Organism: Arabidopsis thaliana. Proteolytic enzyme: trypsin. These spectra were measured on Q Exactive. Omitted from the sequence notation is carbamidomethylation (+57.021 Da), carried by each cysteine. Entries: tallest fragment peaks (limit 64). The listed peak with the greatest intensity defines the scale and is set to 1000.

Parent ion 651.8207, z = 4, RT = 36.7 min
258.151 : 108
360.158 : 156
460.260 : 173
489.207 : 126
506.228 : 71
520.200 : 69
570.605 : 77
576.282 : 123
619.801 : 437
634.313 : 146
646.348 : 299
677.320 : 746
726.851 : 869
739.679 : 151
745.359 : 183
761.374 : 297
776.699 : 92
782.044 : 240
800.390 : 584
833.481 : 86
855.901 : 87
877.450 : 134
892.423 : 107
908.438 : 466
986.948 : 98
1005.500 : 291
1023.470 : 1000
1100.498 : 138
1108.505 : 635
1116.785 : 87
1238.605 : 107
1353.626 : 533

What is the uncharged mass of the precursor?
Neutral mass = 4 × (m/z − 1.00728) = 2603.254 Da.

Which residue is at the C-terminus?
Lysine (K).

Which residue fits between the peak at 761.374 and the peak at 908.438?
Taking the difference yields 147.064, in agreement with phenylalanine (F), residue mass 147.068.

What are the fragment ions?
  646.348 y6
  761.374 y7 +D
  908.438 y8 +F
  1023.470 y9 +D
  576.282 y10²⁺ +K
  1238.605 y11 +S
  619.801 y11²⁺
  1353.626 y12 +D
  677.320 y12²⁺
  726.851 y13²⁺ +V
  800.390 y14²⁺ +F
  782.044 y20³⁺
  877.450 b7
  1005.500 b8 +Q
  1108.505 b19²⁺
  258.151 y2-H2O
  855.901 y15-NH3²⁺
  360.158 int PFD
  506.228 int KDFD

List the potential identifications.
{"LFKPFDEQFVDSKDFDGEALEK": "high"}

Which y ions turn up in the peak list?
y6, y7, y8, y9, y10, y11, y12, y13, y14 and y20.

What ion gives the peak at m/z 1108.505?
That's b19²⁺ at m/z 1108.505, in other words the first 19 residues (LFKPFDEQFVDSKDFDGEA), charge 2+.

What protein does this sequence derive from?
Protein disulfide isomerase-like 1-1 (PDIL1-1, Q9XI01), residues 215 to 236 (not unique: other genes encoding it, 3).